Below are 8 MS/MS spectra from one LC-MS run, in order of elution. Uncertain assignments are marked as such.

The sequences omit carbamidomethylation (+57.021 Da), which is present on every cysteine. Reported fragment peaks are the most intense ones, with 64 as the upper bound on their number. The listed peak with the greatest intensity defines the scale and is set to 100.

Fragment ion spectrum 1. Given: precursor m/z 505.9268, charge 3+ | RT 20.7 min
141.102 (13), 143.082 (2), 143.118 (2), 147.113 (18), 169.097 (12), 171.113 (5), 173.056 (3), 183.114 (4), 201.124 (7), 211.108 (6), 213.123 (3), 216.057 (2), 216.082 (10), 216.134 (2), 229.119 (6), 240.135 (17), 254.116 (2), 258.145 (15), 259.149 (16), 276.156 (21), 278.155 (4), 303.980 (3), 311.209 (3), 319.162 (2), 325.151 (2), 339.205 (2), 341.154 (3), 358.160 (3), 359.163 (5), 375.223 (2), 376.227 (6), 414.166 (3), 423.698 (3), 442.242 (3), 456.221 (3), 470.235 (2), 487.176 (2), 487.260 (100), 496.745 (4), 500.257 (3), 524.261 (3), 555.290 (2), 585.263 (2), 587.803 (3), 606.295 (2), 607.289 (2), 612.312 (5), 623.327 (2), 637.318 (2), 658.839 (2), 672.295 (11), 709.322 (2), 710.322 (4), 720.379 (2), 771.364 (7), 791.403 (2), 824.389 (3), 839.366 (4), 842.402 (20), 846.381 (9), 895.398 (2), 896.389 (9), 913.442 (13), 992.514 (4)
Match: QAAALSKPDGEEATK
Match probability: 90%
Neutral mass: 1514.759 Da
Identified fragments:
141.102 13 unassigned
143.082 2 unassigned
143.118 2 unassigned
147.113 18 y1
169.097 12 unassigned
171.113 5 unassigned
173.056 3 unassigned
183.114 4 unassigned
201.124 7 unassigned
211.108 6 unassigned
213.123 3 unassigned
216.057 2 unassigned
216.082 10 unassigned
216.134 2 unassigned
229.119 6 unassigned
240.135 17 unassigned
254.116 2 b3-NH3
258.145 15 unassigned
259.149 16 unassigned
276.156 21 unassigned
278.155 4 unassigned
303.980 3 unassigned
311.209 3 unassigned
319.162 2 unassigned
325.151 2 b4-NH3
339.205 2 unassigned
341.154 3 unassigned
358.160 3 unassigned
359.163 5 unassigned
375.223 2 b8-H2O++
376.227 6 unassigned
414.166 3 unassigned
423.698 3 y8++
442.242 3 unassigned
456.221 3 unassigned
470.235 2 unassigned
487.176 2 unassigned
487.260 100 unassigned
496.745 4 unassigned
500.257 3 p-NH3+++
524.261 3 unassigned
555.290 2 unassigned
585.263 2 unassigned
587.803 3 y11++
606.295 2 unassigned
607.289 2 unassigned
612.312 5 unassigned
623.327 2 y12++
637.318 2 unassigned
658.839 2 y13++
672.295 11 unassigned
709.322 2 unassigned
710.322 4 unassigned
720.379 2 unassigned
771.364 7 unassigned
791.403 2 unassigned
824.389 3 unassigned
839.366 4 unassigned
842.402 20 unassigned
846.381 9 y8
895.398 2 unassigned
896.389 9 unassigned
913.442 13 unassigned
992.514 4 unassigned

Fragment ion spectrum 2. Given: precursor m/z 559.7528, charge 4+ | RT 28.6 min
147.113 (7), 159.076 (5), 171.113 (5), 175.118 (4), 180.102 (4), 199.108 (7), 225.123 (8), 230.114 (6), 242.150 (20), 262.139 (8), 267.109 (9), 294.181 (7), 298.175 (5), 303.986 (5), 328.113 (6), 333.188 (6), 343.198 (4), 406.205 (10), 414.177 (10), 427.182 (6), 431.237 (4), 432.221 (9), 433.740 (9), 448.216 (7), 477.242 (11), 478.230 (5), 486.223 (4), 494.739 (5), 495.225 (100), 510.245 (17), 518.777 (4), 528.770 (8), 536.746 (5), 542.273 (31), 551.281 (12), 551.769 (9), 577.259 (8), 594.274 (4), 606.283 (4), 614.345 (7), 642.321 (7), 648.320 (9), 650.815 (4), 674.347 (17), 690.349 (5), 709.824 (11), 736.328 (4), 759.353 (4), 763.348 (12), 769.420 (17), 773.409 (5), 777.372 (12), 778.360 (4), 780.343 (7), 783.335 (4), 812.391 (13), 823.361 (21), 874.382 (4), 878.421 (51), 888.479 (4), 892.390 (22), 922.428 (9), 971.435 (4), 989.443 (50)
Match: GEDTEIHPHGLGGSGDAEASSGR
Match probability: 60%
Neutral mass: 2234.982 Da
Identified fragments:
147.113 7 unassigned
159.076 5 a2
171.113 5 unassigned
175.118 4 y1
180.102 4 unassigned
199.108 7 unassigned
225.123 8 unassigned
230.114 6 unassigned
242.150 20 unassigned
262.139 8 unassigned
267.109 9 unassigned
294.181 7 unassigned
298.175 5 unassigned
303.986 5 unassigned
328.113 6 unassigned
333.188 6 unassigned
343.198 4 unassigned
406.205 10 y4
414.177 10 unassigned
427.182 6 unassigned
431.237 4 unassigned
432.221 9 unassigned
433.740 9 unassigned
448.216 7 unassigned
477.242 11 y5
478.230 5 unassigned
486.223 4 unassigned
494.739 5 unassigned
495.225 100 unassigned
510.245 17 unassigned
518.777 4 unassigned
528.770 8 unassigned
536.746 5 unassigned
542.273 31 unassigned
551.281 12 unassigned
551.769 9 unassigned
577.259 8 unassigned
594.274 4 unassigned
606.283 4 y6
614.345 7 unassigned
642.321 7 unassigned
648.320 9 unassigned
650.815 4 unassigned
674.347 17 unassigned
690.349 5 unassigned
709.824 11 unassigned
736.328 4 unassigned
759.353 4 unassigned
763.348 12 unassigned
769.420 17 unassigned
773.409 5 unassigned
777.372 12 unassigned
778.360 4 unassigned
780.343 7 b16++
783.335 4 unassigned
812.391 13 unassigned
823.361 21 unassigned
874.382 4 unassigned
878.421 51 unassigned
888.479 4 unassigned
892.390 22 unassigned
922.428 9 unassigned
971.435 4 unassigned
989.443 50 unassigned
Probable co-eluting peptide: MPEDGLSEDK, 2+, precursor 560.75. Ions: y1 = 147.113, y2 = 262.139, y6 = 648.320, y7 = 763.348, y8 = 892.390, y9 = 989.443

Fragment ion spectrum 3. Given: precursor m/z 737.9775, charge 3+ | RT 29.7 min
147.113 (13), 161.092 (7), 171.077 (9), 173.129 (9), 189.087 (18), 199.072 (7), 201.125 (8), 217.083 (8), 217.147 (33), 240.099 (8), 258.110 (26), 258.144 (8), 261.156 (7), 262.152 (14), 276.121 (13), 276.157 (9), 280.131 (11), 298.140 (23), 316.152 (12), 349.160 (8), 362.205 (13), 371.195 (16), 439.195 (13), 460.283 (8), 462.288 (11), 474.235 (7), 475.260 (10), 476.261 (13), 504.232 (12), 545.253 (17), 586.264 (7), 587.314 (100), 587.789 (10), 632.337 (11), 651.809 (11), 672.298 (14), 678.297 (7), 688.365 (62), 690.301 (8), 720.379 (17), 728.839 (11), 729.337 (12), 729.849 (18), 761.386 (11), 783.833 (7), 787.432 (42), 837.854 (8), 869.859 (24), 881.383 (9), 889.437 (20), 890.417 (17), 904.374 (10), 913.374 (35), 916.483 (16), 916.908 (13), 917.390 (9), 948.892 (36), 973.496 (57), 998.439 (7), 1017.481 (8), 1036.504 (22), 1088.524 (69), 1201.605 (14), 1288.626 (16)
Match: ESVASGDDRAEEDM(ox)DEALEK
Match probability: 90%
Neutral mass: 2210.911 Da
Identified fragments:
147.113 13 y1
161.092 7 unassigned
171.077 9 unassigned
173.129 9 unassigned
189.087 18 a2
199.072 7 b2-H2O
201.125 8 unassigned
217.083 8 b2
217.147 33 unassigned
240.099 8 unassigned
258.110 26 unassigned
258.144 8 y2-H2O
261.156 7 unassigned
262.152 14 unassigned
276.121 13 unassigned
276.157 9 y2
280.131 11 unassigned
298.140 23 b3-H2O
316.152 12 b3
349.160 8 unassigned
362.205 13 unassigned
371.195 16 unassigned
439.195 13 unassigned
460.283 8 y4
462.288 11 unassigned
474.235 7 unassigned
475.260 10 unassigned
476.261 13 unassigned
504.232 12 unassigned
545.253 17 unassigned
586.264 7 unassigned
587.314 100 unassigned
587.789 10 unassigned
632.337 11 unassigned
651.809 11 unassigned
672.298 14 unassigned
678.297 7 unassigned
688.365 62 unassigned
690.301 8 unassigned
720.379 17 unassigned
728.839 11 unassigned
729.337 12 unassigned
729.849 18 unassigned
761.386 11 unassigned
783.833 7 y13++
787.432 42 unassigned
837.854 8 unassigned
869.859 24 y15++
881.383 9 unassigned
889.437 20 unassigned
890.417 17 unassigned
904.374 10 y16-H2O++
913.374 35 y16++
916.483 16 unassigned
916.908 13 unassigned
917.390 9 b9
948.892 36 y17++
973.496 57 unassigned
998.439 7 y18++
1017.481 8 unassigned
1036.504 22 unassigned
1088.524 69 unassigned
1201.605 14 unassigned
1288.626 16 unassigned

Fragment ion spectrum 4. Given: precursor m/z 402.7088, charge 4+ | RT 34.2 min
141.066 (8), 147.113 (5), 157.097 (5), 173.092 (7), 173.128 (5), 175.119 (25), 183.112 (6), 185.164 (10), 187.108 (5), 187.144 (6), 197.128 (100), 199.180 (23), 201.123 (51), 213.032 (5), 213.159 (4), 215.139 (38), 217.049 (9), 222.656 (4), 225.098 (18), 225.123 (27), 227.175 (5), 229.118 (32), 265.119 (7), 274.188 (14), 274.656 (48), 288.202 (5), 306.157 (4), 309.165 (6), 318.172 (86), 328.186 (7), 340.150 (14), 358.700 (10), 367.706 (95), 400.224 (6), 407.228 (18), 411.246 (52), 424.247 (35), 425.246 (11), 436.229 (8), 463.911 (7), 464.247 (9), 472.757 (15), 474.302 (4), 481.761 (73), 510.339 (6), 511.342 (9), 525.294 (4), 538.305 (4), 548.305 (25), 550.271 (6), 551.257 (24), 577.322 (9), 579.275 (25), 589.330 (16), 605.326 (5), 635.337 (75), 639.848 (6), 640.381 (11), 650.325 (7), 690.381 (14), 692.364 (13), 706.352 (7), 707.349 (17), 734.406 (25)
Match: AEESAAHLPEEIRR
Match probability: 90%
Neutral mass: 1606.806 Da
Identified fragments:
141.066 8 unassigned
147.113 5 unassigned
157.097 5 unassigned
173.092 7 a2
173.128 5 unassigned
175.119 25 y1
183.112 6 unassigned
185.164 10 unassigned
187.108 5 unassigned
187.144 6 unassigned
197.128 100 unassigned
199.180 23 unassigned
201.123 51 unassigned
213.032 5 unassigned
213.159 4 unassigned
215.139 38 unassigned
217.049 9 unassigned
222.656 4 y3++
225.098 18 unassigned
225.123 27 unassigned
227.175 5 unassigned
229.118 32 unassigned
265.119 7 unassigned
274.188 14 unassigned
274.656 48 unassigned
288.202 5 unassigned
306.157 4 unassigned
309.165 6 unassigned
318.172 86 unassigned
328.186 7 unassigned
340.150 14 unassigned
358.700 10 unassigned
367.706 95 unassigned
400.224 6 y6++
407.228 18 unassigned
411.246 52 unassigned
424.247 35 unassigned
425.246 11 unassigned
436.229 8 unassigned
463.911 7 unassigned
464.247 9 unassigned
472.757 15 unassigned
474.302 4 unassigned
481.761 73 unassigned
510.339 6 unassigned
511.342 9 unassigned
525.294 4 y8++
538.305 4 unassigned
548.305 25 unassigned
550.271 6 unassigned
551.257 24 unassigned
577.322 9 unassigned
579.275 25 unassigned
589.330 16 unassigned
605.326 5 unassigned
635.337 75 unassigned
639.848 6 y11++
640.381 11 unassigned
650.325 7 unassigned
690.381 14 unassigned
692.364 13 unassigned
706.352 7 unassigned
707.349 17 unassigned
734.406 25 unassigned
Probable co-eluting peptide: ELDLVSHHVR, 3+, precursor 402.22. Ions: y2 = 274.188, y3 = 411.246, y4 = 548.305, y5 = 635.337, y6 = 734.406

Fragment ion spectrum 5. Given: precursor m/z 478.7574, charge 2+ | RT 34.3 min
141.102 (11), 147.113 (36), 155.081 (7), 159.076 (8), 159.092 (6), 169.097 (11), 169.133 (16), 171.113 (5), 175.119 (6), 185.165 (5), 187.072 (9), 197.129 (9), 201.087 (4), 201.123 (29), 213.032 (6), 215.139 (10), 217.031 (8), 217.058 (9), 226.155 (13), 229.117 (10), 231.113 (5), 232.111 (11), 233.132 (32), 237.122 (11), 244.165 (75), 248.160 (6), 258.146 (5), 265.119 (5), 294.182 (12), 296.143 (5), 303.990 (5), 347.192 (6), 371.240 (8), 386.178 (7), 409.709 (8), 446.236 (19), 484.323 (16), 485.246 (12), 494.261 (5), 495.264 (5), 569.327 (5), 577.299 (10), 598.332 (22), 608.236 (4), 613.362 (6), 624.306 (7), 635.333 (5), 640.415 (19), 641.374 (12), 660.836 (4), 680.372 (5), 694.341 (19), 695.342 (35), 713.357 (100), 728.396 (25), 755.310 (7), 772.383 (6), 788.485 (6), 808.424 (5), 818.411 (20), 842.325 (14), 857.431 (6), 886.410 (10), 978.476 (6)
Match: VEDLEPVR
Match probability: 90%
Neutral mass: 955.500 Da
Identified fragments:
141.102 11 unassigned
147.113 36 unassigned
155.081 7 unassigned
159.076 8 unassigned
159.092 6 unassigned
169.097 11 unassigned
169.133 16 unassigned
171.113 5 unassigned
175.119 6 y1
185.165 5 unassigned
187.072 9 unassigned
197.129 9 unassigned
201.087 4 unassigned
201.123 29 a2
213.032 6 unassigned
215.139 10 unassigned
217.031 8 unassigned
217.058 9 unassigned
226.155 13 unassigned
229.117 10 b2
231.113 5 unassigned
232.111 11 unassigned
233.132 32 unassigned
237.122 11 unassigned
244.165 75 unassigned
248.160 6 unassigned
258.146 5 unassigned
265.119 5 unassigned
294.182 12 unassigned
296.143 5 unassigned
303.990 5 unassigned
347.192 6 unassigned
371.240 8 y3
386.178 7 unassigned
409.709 8 unassigned
446.236 19 unassigned
484.323 16 unassigned
485.246 12 unassigned
494.261 5 unassigned
495.264 5 unassigned
569.327 5 unassigned
577.299 10 unassigned
598.332 22 unassigned
608.236 4 unassigned
613.362 6 y5
624.306 7 unassigned
635.333 5 unassigned
640.415 19 unassigned
641.374 12 unassigned
660.836 4 unassigned
680.372 5 unassigned
694.341 19 unassigned
695.342 35 unassigned
713.357 100 unassigned
728.396 25 y6
755.310 7 unassigned
772.383 6 unassigned
788.485 6 unassigned
808.424 5 unassigned
818.411 20 unassigned
842.325 14 unassigned
857.431 6 y7
886.410 10 unassigned
978.476 6 unassigned

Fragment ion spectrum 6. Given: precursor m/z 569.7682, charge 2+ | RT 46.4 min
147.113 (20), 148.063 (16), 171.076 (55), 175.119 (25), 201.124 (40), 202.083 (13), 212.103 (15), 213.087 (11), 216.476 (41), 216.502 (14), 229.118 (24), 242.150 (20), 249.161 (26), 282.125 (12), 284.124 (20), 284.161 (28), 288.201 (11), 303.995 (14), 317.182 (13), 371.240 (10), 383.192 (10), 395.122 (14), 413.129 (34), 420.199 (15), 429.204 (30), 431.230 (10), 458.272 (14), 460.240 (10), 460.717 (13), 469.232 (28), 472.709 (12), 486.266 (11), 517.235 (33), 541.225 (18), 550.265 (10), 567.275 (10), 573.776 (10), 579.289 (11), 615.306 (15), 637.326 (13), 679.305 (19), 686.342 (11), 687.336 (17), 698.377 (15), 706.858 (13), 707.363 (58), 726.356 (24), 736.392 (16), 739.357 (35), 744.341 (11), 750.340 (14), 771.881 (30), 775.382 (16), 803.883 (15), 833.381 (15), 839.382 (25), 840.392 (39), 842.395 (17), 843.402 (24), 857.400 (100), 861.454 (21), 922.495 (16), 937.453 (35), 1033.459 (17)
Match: SNPNFFEQR
Match probability: 90%
Neutral mass: 1137.522 Da
Identified fragments:
147.113 20 unassigned
148.063 16 unassigned
171.076 55 unassigned
175.119 25 y1
201.124 40 unassigned
202.083 13 b2
212.103 15 unassigned
213.087 11 unassigned
216.476 41 unassigned
216.502 14 unassigned
229.118 24 unassigned
242.150 20 unassigned
249.161 26 unassigned
282.125 12 unassigned
284.124 20 unassigned
284.161 28 unassigned
288.201 11 unassigned
303.995 14 unassigned
317.182 13 unassigned
371.240 10 unassigned
383.192 10 unassigned
395.122 14 unassigned
413.129 34 unassigned
420.199 15 unassigned
429.204 30 unassigned
431.230 10 unassigned
458.272 14 unassigned
460.240 10 unassigned
460.717 13 y7-NH3++
469.232 28 y7++
472.709 12 unassigned
486.266 11 unassigned
517.235 33 unassigned
541.225 18 unassigned
550.265 10 unassigned
567.275 10 unassigned
573.776 10 unassigned
579.289 11 y4
615.306 15 unassigned
637.326 13 unassigned
679.305 19 unassigned
686.342 11 unassigned
687.336 17 unassigned
698.377 15 unassigned
706.858 13 unassigned
707.363 58 unassigned
726.356 24 y5
736.392 16 unassigned
739.357 35 unassigned
744.341 11 unassigned
750.340 14 unassigned
771.881 30 unassigned
775.382 16 unassigned
803.883 15 unassigned
833.381 15 unassigned
839.382 25 unassigned
840.392 39 y6
842.395 17 unassigned
843.402 24 unassigned
857.400 100 unassigned
861.454 21 unassigned
922.495 16 unassigned
937.453 35 y7
1033.459 17 unassigned

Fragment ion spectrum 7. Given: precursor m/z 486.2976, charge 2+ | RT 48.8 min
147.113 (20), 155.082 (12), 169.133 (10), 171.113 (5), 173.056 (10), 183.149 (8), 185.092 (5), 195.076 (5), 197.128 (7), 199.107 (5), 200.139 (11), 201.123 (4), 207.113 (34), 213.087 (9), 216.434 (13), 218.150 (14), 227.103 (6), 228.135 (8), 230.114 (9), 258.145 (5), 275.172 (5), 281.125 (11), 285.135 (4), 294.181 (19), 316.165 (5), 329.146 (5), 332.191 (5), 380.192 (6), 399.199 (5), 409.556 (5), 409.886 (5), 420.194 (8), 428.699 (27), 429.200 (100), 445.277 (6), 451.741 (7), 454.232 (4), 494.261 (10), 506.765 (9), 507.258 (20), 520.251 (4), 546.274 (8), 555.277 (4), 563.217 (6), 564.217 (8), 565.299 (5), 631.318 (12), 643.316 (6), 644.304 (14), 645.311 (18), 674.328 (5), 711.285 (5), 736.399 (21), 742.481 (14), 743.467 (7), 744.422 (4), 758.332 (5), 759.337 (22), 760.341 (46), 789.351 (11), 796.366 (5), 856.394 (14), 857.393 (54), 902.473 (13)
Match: TQLQLLQK
Match probability: 90%
Neutral mass: 970.581 Da
Identified fragments:
147.113 20 y1
155.082 12 unassigned
169.133 10 unassigned
171.113 5 unassigned
173.056 10 unassigned
183.149 8 unassigned
185.092 5 unassigned
195.076 5 unassigned
197.128 7 unassigned
199.107 5 unassigned
200.139 11 unassigned
201.123 4 unassigned
207.113 34 unassigned
213.087 9 b2-NH3
216.434 13 unassigned
218.150 14 unassigned
227.103 6 unassigned
228.135 8 unassigned
230.114 9 b2
258.145 5 y2-NH3
275.172 5 y2
281.125 11 unassigned
285.135 4 unassigned
294.181 19 unassigned
316.165 5 unassigned
329.146 5 unassigned
332.191 5 unassigned
380.192 6 unassigned
399.199 5 unassigned
409.556 5 unassigned
409.886 5 unassigned
420.194 8 unassigned
428.699 27 unassigned
429.200 100 unassigned
445.277 6 unassigned
451.741 7 unassigned
454.232 4 b4-NH3
494.261 10 unassigned
506.765 9 unassigned
507.258 20 unassigned
520.251 4 unassigned
546.274 8 unassigned
555.277 4 unassigned
563.217 6 unassigned
564.217 8 unassigned
565.299 5 unassigned
631.318 12 unassigned
643.316 6 unassigned
644.304 14 unassigned
645.311 18 unassigned
674.328 5 unassigned
711.285 5 unassigned
736.399 21 unassigned
742.481 14 y6
743.467 7 unassigned
744.422 4 unassigned
758.332 5 unassigned
759.337 22 unassigned
760.341 46 unassigned
789.351 11 unassigned
796.366 5 unassigned
856.394 14 unassigned
857.393 54 unassigned
902.473 13 unassigned

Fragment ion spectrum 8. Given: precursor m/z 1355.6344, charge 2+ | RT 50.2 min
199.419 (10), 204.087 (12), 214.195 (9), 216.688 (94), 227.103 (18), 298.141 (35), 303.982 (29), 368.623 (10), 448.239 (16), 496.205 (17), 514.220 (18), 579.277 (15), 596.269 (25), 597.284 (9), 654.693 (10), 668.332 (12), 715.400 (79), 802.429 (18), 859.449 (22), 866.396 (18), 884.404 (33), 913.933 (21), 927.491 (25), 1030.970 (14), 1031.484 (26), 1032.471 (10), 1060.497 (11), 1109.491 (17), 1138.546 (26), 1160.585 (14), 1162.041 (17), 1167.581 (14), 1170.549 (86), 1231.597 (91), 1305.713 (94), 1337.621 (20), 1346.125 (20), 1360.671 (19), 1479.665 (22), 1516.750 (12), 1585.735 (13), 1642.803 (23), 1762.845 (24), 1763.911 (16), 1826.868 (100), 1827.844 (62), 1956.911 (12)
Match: EGLAPEASEPSGPQEPM(ox)QGSPGLAETK
Match probability: 90%
Neutral mass: 2709.254 Da
Identified fragments:
199.419 10 unassigned
204.087 12 unassigned
214.195 9 unassigned
216.688 94 unassigned
227.103 18 internal PE
298.141 35 internal APE
303.982 29 unassigned
368.623 10 unassigned
448.239 16 y4
496.205 17 unassigned
514.220 18 unassigned
579.277 15 b6-H2O
596.269 25 internal PSGPQE
597.284 9 b6
654.693 10 unassigned
668.332 12 b7
715.400 79 y7
802.429 18 y8
859.449 22 y9
866.396 18 b9-H2O
884.404 33 b9
913.933 21 y18++
927.491 25 unassigned
1030.970 14 unassigned
1031.484 26 unassigned
1032.471 10 unassigned
1060.497 11 unassigned
1109.491 17 unassigned
1138.546 26 y23-CH4SO++
1160.585 14 unassigned
1162.041 17 y23-NH3++
1167.581 14 unassigned
1170.549 86 y23++
1231.597 91 y12
1305.713 94 unassigned
1337.621 20 unassigned
1346.125 20 unassigned
1360.671 19 unassigned
1479.665 22 b15
1516.750 12 unassigned
1585.735 13 y15
1642.803 23 y16
1762.845 24 unassigned
1763.911 16 unassigned
1826.868 100 y18
1827.844 62 unassigned
1956.911 12 unassigned

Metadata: The biological source of the sample is Bos taurus. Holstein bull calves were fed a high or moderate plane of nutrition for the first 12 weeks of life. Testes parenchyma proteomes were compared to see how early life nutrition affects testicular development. Sample details: material: testes parenchyma. Digestion protease: trypsin. Setup: Q Exactive, HCD.